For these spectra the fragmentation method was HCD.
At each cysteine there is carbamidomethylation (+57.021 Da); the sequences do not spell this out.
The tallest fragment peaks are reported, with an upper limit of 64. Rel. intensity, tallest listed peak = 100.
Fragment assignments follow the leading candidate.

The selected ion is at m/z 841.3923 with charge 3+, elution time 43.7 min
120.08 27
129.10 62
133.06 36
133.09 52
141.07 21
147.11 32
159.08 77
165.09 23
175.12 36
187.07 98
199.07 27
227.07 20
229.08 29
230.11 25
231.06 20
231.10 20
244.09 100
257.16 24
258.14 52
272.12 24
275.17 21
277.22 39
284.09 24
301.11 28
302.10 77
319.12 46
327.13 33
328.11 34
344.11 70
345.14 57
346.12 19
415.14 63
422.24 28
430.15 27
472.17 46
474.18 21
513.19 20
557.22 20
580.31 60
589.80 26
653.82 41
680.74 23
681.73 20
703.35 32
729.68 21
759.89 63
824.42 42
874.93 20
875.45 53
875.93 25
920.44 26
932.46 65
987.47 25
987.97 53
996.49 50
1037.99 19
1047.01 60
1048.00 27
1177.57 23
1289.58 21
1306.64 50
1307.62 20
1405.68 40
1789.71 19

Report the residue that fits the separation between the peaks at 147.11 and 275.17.
A residue mass of 128.06, that of glutamine (Q), matches the observed gap of 128.06.

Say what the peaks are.
244.09 is internal AGD | 302.10 is b2 | 932.46 is y17²⁺ | 759.89 is y14²⁺ | 129.10 is y1-H2O | 580.31 is y5 | 1047.01 is y19²⁺ | 345.14 is internal TQD | 987.97 is y18-NH3²⁺ | 258.14 is y2-NH3 | 996.49 is y18²⁺ | 1306.64 is y12 | 824.42 is y15²⁺ | 653.82 is y12²⁺ | 328.11 is internal DTE-H2O | 327.13 is internal TQD-H2O | 147.11 is y1 | 703.35 is y13²⁺ | 301.11 is internal AGDG | 422.24 is y3 | 430.15 is b3 | 120.08 is immonium F | 920.44 is y9 | 987.47 is y18-H2O²⁺ | 284.09 is b2-H2O | 257.16 is y2-H2O | 1177.57 is y11 | 474.18 is internal QDTE | 275.17 is y2 | 513.19 is b4-H2O | 874.93 is y16²⁺ | 1037.99 is y19-H2O²⁺ | 346.12 is internal DTE

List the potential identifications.
- (+43.01)-EEQTQDTELVETRPAGDGTFQK (99%)

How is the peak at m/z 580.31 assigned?
You are looking at y5 at m/z 580.31, which corresponds to the last 5 residues (GTFQK), charge 1+.

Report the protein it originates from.
HLA class I histocompatibility antigen, alpha chain F (HLA-F, P30511), residues 243 to 264.

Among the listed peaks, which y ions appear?
y1, y2, y3, y5, y9, y11, y12, y13, y14, y15, y16, y17, y18 and y19.

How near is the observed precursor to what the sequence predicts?
A theoretical m/z of 841.3929 puts the error at -0.7 ppm.